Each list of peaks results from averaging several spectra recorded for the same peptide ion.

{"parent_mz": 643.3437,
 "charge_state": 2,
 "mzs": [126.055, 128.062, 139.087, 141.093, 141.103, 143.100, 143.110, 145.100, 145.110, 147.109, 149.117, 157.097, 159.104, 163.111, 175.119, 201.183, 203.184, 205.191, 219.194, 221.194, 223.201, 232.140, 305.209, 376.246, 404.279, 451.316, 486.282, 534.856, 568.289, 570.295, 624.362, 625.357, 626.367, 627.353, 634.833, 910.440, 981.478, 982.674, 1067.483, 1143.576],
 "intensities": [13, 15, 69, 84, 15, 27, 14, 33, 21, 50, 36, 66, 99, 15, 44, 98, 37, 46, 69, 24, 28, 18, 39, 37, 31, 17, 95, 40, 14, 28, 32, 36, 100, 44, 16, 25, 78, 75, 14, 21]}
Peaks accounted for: {"175.119": "y1+", "910.440": "y8+", "376.246": "b1+", "634.833": "parent-NH3++", "305.209": "cleaved tag"}
Top candidate: (itraq8)-ANNTTGFTR 90%
Theoretical neutral mass: 1284.6729 Da | Matched intensity: 10% | Source protein: Diacylglycerol kinase (dgkA, P0ABN1) | Protein positions: 2-10 | Stretches of unproven order: N2-T8

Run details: The sample comes from Escherichia coli. Frag. method: HCD.